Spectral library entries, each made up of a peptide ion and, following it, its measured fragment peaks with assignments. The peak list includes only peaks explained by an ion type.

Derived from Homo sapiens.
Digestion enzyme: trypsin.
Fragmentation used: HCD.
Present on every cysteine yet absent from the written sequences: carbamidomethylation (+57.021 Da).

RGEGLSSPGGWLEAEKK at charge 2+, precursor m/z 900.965
129.102 93 y1-H2O+
130.086 12 y1-NH3+
147.113 23 y1+
159.092 13 imm. W
201.087 5 int(EA)
240.134 40 int(EK-H2O)
243.133 7 int(LE)
257.197 14 y2-H2O+
258.144 9 int(EK)
275.208 73 y2+
314.170 5 int(LEA)
329.181 8 int(AEK)
330.129 5 int(EAE)
343.172 22 b3+
386.239 14 y3-H2O+
404.249 15 y3+
443.211 5 int(LEAE)
475.287 44 y4+
513.276 12 b5+
542.760 13 b11++
586.317 5 y5-H2O+
599.304 13 b12++
600.310 16 b6+
604.329 19 y5+
640.309 7 int(PGGWLE)
654.820 6 b13-H2O++
659.345 12 a7+
663.826 15 b13++
669.333 7 b7-H2O+
687.340 51 b7+
699.343 9 b14++
717.410 12 y6+
763.863 5 b15++
764.362 5 b15++ M+1
827.914 5 b16++
841.415 10 b9+
886.469 7 y7-NH3+
891.961 50 precursor-H2O++
892.458 72 precursor-NH3++
898.434 24 b10+
1056.524 15 a11+
1084.518 48 b11+
1114.591 22 y10+
1169.603 14 a12+
1197.599 41 b12+
1298.646 12 a13+
1326.642 72 b13+
1369.676 7 a14+
1397.682 41 b14+
1458.755 8 y14+
1498.723 18 a15+
1526.720 100 b15+
1654.808 16 b16+
1655.810 19 b16+ M+1
P(correct): 0.99

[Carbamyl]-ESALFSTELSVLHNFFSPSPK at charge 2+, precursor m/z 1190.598
120.081 4 imm. F
129.102 3 y1-H2O+
147.113 3 y1+
159.077 4 int(SA)
173.056 7 b1+
226.155 4 y2-H2O+
235.107 4 int(FS)
242.077 25 b2-H2O+
244.166 28 y2+
252.110 4 int(HN)
260.088 18 b2+
272.161 4 int(SAL)
303.131 5 a3+
313.114 70 b3-H2O+
331.125 100 b3+
348.192 3 int(LFS)
410.242 4 y4-H2O+
426.201 4 b4-H2O+
428.250 15 y4+
444.209 53 b4+
465.199 3 int(FSTE)
515.282 14 y5+
591.279 14 b5+
662.351 7 y6+
809.420 8 y7+
923.464 20 y8+
1060.521 28 y9+
1173.606 15 y10+
1272.675 9 y11+
1359.705 19 y12+
1472.790 13 y13+
1601.832 9 y14+
1702.885 12 y15+
1789.909 20 y16+
1936.969 10 y17+
P(correct): 0.99

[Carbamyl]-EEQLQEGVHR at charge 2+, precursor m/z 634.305
145.061 29 a1+
173.056 92 b1+
175.119 61 y1+
214.155 8 int(QL-CO)
240.098 28 int(EQ-H2O)
242.150 11 int(QL)
258.108 41 int(EQ)
284.088 11 b2-H2O+
290.150 11 y5-H2O++
295.152 9 y2-NH3+
302.099 29 b2+
312.178 34 y2+
411.246 8 y3+
430.157 23 b3+
468.268 64 y4+
474.753 10 y8-H2O++
475.249 9 y8-NH3++
579.301 8 y5-H2O+
597.311 59 y5+
707.359 10 y6-H2O+
708.343 25 y6-NH3+
725.369 100 y6+
838.453 78 y7+
949.484 17 y8-NH3+
966.513 26 y8+
1095.557 15 y9+
P(correct): 0.99

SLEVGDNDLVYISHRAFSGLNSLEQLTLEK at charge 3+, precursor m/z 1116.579
129.103 8 y1-H2O+
147.113 7 y1+
173.129 98 a2+
183.113 7 b2-H2O+
201.124 100 b2+
229.119 6 int(EV)
243.132 6 int(LE)
258.145 9 y2-H2O+
276.155 9 y2+
312.156 6 b3-H2O+
330.166 93 b3+
389.240 10 y3+
401.241 6 a4+
429.235 12 b4+
490.288 18 y4+
603.372 7 y5+
731.431 8 y6+
860.475 6 y7+
903.495 6 y16++
972.023 8 y17++
972.523 12 y17++ M+1
1015.540 41 y18++
1049.875 10 y28+++
1072.079 17 y19++
1110.910 11 precursor-NH3+++
1145.089 8 y20-NH3++
1153.613 50 y20++
1174.630 7 y10+
1203.153 21 y21++
1259.696 16 y22++
1317.206 8 y23++
1374.224 17 y24++
1451.247 6 y26-H2O++
1460.258 51 y26++
1509.792 19 y27++
1574.316 8 y28++
P(correct): 0.99